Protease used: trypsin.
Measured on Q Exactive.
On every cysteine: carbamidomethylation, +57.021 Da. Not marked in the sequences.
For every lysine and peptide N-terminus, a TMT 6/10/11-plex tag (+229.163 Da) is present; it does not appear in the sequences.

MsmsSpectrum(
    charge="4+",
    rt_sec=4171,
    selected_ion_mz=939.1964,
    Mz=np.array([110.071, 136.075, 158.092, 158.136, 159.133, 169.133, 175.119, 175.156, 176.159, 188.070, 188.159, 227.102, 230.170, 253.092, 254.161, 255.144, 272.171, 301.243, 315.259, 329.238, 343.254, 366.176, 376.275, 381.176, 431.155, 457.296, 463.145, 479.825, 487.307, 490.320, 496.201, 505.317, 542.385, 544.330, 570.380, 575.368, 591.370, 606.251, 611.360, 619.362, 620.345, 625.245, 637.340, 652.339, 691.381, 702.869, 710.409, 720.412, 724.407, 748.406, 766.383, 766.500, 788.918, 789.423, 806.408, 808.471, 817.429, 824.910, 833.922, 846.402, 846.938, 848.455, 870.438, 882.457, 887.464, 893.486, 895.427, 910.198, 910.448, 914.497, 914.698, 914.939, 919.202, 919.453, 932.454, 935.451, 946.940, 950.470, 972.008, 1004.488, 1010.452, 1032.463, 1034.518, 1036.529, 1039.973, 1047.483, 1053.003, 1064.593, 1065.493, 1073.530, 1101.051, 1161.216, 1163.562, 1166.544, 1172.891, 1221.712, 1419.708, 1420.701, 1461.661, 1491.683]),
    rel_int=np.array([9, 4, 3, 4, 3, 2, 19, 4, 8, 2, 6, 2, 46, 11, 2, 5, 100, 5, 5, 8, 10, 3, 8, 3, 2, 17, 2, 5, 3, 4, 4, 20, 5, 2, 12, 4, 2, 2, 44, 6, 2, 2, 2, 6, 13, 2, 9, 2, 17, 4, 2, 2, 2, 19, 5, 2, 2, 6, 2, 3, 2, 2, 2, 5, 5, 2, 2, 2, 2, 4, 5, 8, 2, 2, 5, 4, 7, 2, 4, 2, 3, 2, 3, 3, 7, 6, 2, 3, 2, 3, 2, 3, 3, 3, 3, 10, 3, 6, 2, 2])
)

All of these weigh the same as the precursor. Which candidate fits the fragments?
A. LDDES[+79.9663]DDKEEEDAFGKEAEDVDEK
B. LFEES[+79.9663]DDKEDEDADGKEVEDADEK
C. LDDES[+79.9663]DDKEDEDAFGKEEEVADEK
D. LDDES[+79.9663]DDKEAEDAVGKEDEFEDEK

Pick B, LFEES[+79.9663]DDKEDEDADGKEVEDADEK.

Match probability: 99%
Labelled peaks:
y1 +K: 376.275
y2 +E: 505.317
y3 +D: 620.345
y4 +A: 691.381
y5 +D: 806.408
y6 +E: 935.451
y7 +V: 1034.518
y8 +E: 1163.562
y10++ +GK: 789.423
y11++ +D: 846.938
y12++ +A: 882.457
y14++ +ED: 1004.488
y17+++ +KED: 870.438
b1 +L: 343.254
b2 +F: 490.320
b3 +E: 619.362
b4 +E: 748.406
y2-H2O: 487.307
y15-H2O++: 1053.003
b5-H3PO4: 817.429
b6-H3PO4: 932.454
b7-H3PO4: 1047.483
b8-H3PO4++: 702.869
b10-H3PO4++: 824.910
b12-H3PO4++: 946.940
b14-H3PO4++: 1039.973
a1: 315.259
a3: 591.370
a4: 720.412
precursor-H3PO4++++: 914.698
GKE internal: 544.330
cleaved tag: 230.170